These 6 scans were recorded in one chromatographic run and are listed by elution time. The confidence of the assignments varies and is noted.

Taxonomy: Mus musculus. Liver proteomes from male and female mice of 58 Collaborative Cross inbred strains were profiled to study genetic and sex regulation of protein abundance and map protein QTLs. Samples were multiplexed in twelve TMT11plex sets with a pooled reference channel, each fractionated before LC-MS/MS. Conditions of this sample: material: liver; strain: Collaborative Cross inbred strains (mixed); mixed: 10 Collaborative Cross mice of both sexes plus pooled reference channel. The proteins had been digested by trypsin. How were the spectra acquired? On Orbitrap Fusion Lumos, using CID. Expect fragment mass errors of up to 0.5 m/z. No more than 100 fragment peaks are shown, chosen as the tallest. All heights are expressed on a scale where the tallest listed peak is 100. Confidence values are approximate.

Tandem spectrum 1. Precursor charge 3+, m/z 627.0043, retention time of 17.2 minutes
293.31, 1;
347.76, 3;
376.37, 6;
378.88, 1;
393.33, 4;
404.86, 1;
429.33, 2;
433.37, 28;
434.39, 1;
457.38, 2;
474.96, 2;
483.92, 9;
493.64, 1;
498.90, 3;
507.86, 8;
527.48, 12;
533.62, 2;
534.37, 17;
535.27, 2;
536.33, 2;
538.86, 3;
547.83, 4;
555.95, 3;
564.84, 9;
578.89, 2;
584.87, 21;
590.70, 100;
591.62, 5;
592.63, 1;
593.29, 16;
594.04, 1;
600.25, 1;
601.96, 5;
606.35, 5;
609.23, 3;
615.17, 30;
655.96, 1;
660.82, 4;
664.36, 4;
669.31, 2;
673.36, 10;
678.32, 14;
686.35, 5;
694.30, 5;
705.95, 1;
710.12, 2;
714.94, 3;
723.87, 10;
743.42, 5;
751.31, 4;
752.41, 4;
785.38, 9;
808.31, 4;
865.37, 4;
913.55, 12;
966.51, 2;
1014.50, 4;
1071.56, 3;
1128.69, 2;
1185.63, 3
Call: [TMT6plex]-LVDEVQTGGGC[Carbamidomethyl]TGK[TMT6plex]
Certainty: high
Theoretical neutral mass: 1877.9923 Da
Explained peaks: 433.37 [y2 or y7^2+] | 534.37 [y3] | 593.29 [b10^2+] | 527.48 [b8-H2O^2+] | 913.55 [b6] | 673.36 [b11^2+] | 723.87 [b12^2+] | 483.92 [y8^2+] | 564.84 [b9^2+] | 785.38 [b5] | 507.86 [b7^2+] | 694.30 [y4] | 743.42 [b13-H2O^2+] | 686.35 [b4] | 664.36 [b11-H2O^2+] | 808.31 [y6] | 751.31 [y5] | 547.83 [y9^2+] | 865.37 [y7] | 1014.50 [b7] | 714.94 [b12-H2O^2+] | 555.95 [b9-H2O^2+] | 498.90 [b7-H2O^2+] | 347.76 [y4^2+] | 1185.63 [b10] | 1071.56 [b8] | 966.51 [y8] | 536.33 [b8^2+] | 1128.69 [b9] | 535.27 [y3 isotope]

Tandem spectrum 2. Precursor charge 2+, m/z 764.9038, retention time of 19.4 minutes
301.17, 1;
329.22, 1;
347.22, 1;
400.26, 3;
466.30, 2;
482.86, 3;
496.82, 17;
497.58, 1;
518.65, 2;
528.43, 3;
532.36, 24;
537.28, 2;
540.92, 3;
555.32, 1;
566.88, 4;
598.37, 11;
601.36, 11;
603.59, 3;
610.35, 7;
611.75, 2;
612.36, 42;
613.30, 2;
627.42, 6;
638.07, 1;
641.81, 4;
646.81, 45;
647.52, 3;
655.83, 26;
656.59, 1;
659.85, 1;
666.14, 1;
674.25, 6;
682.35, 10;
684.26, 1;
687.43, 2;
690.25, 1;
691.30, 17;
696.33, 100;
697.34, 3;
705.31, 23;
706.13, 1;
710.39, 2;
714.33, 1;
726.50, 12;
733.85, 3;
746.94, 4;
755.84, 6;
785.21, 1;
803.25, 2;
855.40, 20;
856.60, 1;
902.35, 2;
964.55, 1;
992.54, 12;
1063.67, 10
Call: [TMT6plex]-GLQVVEHAC[Carbamidomethyl]SVT
Certainty: high
Theoretical neutral mass: 1527.7918 Da
Explained peaks: 696.33 [b11-H2O^2+] | 646.81 [b10-H2O^2+] | 612.36 [b9^2+] | 655.83 [b10^2+] | 532.36 [b8^2+] | 705.31 [b11^2+] | 855.40 [b6] | 496.82 [b7^2+] | 726.50 [b5] | 992.54 [b7] | 1063.67 [b8] | 610.35 [b4-NH3] | 674.25 [y6] | 627.42 [b4] | 755.84 [parent-H2O^2+] | 400.26 [b2] | 528.43 [b3] | 803.25 [y7] | 537.28 [y5]

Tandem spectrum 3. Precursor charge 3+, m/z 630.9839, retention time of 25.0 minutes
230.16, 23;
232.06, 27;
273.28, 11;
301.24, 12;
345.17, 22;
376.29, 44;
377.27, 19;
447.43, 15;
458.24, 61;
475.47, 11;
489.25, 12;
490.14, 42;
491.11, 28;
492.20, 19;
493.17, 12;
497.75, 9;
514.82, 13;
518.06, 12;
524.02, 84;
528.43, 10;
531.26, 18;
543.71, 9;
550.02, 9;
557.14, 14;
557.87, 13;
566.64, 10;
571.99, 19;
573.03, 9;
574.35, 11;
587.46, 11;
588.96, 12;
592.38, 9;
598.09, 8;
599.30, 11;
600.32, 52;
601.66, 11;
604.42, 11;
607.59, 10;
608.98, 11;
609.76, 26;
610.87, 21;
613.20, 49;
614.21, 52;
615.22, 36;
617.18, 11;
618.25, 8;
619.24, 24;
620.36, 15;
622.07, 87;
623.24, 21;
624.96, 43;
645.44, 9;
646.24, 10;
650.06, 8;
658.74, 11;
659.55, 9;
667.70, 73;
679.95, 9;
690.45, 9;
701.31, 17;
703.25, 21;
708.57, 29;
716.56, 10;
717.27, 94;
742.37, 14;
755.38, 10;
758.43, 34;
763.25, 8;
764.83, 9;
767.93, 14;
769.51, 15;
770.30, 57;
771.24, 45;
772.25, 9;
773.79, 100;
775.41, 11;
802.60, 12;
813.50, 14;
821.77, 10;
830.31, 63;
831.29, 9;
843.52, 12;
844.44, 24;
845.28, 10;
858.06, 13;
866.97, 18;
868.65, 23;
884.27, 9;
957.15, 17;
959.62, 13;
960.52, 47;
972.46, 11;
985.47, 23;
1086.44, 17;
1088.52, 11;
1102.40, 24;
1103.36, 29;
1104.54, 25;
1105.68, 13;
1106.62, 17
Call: [TMT6plex]-AMVNC[Carbamidomethyl]NDDQGVLLGR
Certainty: fairly high
Theoretical neutral mass: 1889.9291 Da
Explained peaks: 773.79 [b12^2+] | 717.27 [b11^2+] | 667.70 [b10^2+] | 830.31 [b13^2+] | 458.24 [y4] | 614.21 [y6] | 624.96 [parent-H2O^3+] | 232.06 [y2] | 345.17 [y3] | 531.26 [b3] | 1086.44 [y10] | 742.37 [y7] | 557.14 [y5] | 301.24 [b1] | 972.46 [y9] | 543.71 [y10^2+] | 645.44 [b4]

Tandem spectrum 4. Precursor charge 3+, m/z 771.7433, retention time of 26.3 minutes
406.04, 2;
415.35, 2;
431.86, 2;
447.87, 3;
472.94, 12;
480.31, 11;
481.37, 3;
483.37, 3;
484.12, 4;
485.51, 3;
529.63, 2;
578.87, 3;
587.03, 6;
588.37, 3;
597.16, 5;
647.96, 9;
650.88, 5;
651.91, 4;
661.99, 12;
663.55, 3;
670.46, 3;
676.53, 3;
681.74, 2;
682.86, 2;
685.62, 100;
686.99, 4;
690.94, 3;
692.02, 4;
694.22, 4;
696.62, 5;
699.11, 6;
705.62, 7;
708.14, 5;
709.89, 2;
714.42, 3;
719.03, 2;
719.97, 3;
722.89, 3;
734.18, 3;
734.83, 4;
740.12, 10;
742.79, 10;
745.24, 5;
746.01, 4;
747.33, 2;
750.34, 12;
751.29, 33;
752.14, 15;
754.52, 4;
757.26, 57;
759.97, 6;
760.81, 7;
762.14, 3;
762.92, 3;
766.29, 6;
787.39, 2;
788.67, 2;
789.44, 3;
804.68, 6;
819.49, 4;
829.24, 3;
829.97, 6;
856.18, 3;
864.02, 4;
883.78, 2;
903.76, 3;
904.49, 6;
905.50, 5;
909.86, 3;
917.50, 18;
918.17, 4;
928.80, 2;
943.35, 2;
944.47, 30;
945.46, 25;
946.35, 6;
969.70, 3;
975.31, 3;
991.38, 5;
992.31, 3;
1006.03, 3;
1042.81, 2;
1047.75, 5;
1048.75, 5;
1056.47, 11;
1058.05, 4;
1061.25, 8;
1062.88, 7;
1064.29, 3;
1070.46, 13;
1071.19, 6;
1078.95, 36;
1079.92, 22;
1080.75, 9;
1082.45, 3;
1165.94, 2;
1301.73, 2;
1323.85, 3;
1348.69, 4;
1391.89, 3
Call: no peptide assigned

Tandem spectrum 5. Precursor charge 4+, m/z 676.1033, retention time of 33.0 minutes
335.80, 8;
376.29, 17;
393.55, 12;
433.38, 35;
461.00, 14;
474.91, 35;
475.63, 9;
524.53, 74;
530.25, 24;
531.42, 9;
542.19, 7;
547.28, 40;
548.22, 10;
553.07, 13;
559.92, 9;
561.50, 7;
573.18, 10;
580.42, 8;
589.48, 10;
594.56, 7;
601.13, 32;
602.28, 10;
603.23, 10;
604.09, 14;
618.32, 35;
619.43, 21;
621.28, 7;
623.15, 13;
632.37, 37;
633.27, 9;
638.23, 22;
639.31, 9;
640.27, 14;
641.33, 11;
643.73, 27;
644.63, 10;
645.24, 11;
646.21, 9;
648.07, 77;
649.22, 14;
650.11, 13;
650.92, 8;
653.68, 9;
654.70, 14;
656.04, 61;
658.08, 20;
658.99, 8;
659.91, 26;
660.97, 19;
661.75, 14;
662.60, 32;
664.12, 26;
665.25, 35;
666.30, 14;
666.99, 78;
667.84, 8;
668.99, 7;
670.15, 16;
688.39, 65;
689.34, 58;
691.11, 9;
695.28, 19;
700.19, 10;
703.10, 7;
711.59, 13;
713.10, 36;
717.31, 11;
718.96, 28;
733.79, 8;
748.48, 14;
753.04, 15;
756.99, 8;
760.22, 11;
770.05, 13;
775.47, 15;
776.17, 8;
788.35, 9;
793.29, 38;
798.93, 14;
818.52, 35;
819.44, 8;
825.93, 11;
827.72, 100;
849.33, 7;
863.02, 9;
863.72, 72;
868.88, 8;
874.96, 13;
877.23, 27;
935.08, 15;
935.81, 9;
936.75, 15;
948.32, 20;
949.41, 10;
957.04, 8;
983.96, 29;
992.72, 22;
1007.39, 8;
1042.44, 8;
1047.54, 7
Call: [TMT6plex]-TAGTQPYVGTDTTENFAVANGK[TMT6plex] picked at isotope +1
Certainty: high
Theoretical neutral mass: 2699.3808 Da
Explained peaks: 827.72 [y14^2+] | 688.39 [b5] | 547.28 [y3] | 618.32 [y4] | 433.38 [y2] | 877.23 [y15^2+] | 992.72 [b17^2+] | 376.29 [y1] | 798.93 [y13^2+] | 748.48 [y12^2+] | 711.59 [b12^2+] | 717.31 [y5] | 548.22 [y3 isotope] | 788.35 [y6] | 691.11 [y11^2+] | 957.04 [b16^2+] | 1047.54 [b8] | 542.19 [b4-H2O]

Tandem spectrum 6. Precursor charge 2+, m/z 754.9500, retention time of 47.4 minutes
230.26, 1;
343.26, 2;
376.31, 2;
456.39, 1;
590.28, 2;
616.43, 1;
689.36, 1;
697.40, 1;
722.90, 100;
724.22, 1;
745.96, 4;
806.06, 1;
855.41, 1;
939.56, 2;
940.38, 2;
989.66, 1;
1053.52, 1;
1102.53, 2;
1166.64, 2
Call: [TMT6plex]-ILC[Carbamidomethyl]GM[Oxidation]VTIK[TMT6plex]
Certainty: fairly high
Theoretical neutral mass: 1507.8872 Da
Explained peaks: 745.96 [parent-H2O^2+] | 376.31 [y1] | 343.26 [b1] | 590.28 [y3]